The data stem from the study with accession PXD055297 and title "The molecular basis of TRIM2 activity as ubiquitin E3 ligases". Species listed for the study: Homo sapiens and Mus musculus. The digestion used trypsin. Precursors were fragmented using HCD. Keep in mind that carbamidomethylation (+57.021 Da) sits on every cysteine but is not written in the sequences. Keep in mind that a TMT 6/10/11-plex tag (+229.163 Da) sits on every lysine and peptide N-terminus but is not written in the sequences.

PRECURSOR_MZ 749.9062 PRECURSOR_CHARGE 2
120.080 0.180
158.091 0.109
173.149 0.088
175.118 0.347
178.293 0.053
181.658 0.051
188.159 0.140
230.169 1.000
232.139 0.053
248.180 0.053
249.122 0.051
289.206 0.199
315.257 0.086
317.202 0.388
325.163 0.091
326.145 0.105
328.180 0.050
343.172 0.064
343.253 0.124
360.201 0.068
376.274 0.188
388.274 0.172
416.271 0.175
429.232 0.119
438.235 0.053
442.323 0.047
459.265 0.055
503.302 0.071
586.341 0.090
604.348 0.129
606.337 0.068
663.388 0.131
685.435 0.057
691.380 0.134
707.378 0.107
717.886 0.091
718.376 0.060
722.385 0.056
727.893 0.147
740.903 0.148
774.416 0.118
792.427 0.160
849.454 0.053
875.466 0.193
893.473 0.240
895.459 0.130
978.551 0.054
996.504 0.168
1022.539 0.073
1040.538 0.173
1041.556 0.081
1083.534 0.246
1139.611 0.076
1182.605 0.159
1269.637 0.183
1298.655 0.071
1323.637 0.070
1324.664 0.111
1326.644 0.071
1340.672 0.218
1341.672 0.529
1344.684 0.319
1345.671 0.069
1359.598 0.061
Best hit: SVSTSTTFVQGR [near certain]
Theoretical neutral mass: 1497.7990 Da
Precursor mass error: -0.8 ppm
Backbone bonds with an ion: 11 of 11
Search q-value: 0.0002
Neutral mass: 1497.798 Da
Residues the ladder does not order: none
Ions assigned: cleaved tag (230.169); b_1 (317.202); y_1 (175.118); y_10 (1083.534); b_7 (893.473); a_1 (289.206); b_7-H2O (875.466); Imm-F (120.080); b_2 (416.271); b_8 (1040.538); a_2 (388.274); y_9 (996.504); b_6 (792.427); y_11 (1182.605); p-H2O(2+) (740.903); b_5 (691.380); a_5 (663.388); y_8 (895.459); b_4 (604.348); b_6-H2O (774.416); y_1-NH3 (158.091); y_6 (707.378); b_4-H2O (586.341); b_9 (1139.611); b_8-H2O (1022.539); b_3 (503.302); y_5 (606.337); y_3 (360.201); y_3-NH3 (343.172); y_4 (459.265); y_2 (232.139); int(TF) (249.122)